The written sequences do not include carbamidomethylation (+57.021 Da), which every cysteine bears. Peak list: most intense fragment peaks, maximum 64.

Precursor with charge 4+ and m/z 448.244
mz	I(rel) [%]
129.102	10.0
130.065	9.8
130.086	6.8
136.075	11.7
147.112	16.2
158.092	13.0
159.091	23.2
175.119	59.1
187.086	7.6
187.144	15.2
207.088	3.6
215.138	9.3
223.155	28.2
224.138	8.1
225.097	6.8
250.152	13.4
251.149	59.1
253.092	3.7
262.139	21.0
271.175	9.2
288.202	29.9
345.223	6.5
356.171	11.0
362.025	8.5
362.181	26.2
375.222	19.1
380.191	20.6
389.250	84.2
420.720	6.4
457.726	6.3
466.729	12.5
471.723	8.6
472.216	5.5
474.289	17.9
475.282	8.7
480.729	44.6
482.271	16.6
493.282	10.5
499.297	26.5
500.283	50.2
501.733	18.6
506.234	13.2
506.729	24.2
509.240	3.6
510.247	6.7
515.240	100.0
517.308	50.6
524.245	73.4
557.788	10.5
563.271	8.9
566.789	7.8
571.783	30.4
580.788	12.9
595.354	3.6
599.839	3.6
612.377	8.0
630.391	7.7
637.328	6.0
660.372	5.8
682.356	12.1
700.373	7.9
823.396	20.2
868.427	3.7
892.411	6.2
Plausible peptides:
1. HLEINTDHSIIQTLR - 99%
Mods: none
Elemental formula: C77H128N24O25
Calculated monoisotopic mass: 1788.9482 Da
Backbone bonds with an ion: 10 of 14
Neutral mass: 1788.947 Da
Residues whose order the peaks leave open: H1-L2, I4-D7
Fragment matches: 515.240 [b9-H2O++], 389.250 [y3], 524.245 [b9++], 175.119 [y1], 251.149 [b2], 517.308 [y4], 500.283 [y4-NH3], 480.729 [b8++], 571.783 [b10-H2O++], 288.202 [y2], 223.155 [a2], 499.297 [y4-H2O], 362.181 [b3-H2O], 380.191 [b3], 823.396 [b7], 187.144 [internal TL-CO], 250.152 [y4-H2O++], 158.092 [y1-NH3], 580.788 [b10++], 215.138 [internal TL], 271.175 [y2-NH3], 475.282 [y8-H2O++], 471.723 [b8-H2O++], 612.377 [y5-H2O], 630.391 [y5], 225.097 [internal HS], 637.328 [b11++], 472.216 [b8-NH3++], 253.092 [internal DH], 207.088 [internal HS-H2O]

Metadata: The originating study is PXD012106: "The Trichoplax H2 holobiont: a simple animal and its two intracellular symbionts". The biological source of the sample is Trichoplax sp. H2. Sample details: material: whole animals. Digestion enzyme: trypsin. MS instrument: Q Exactive | fragmentation: HCD.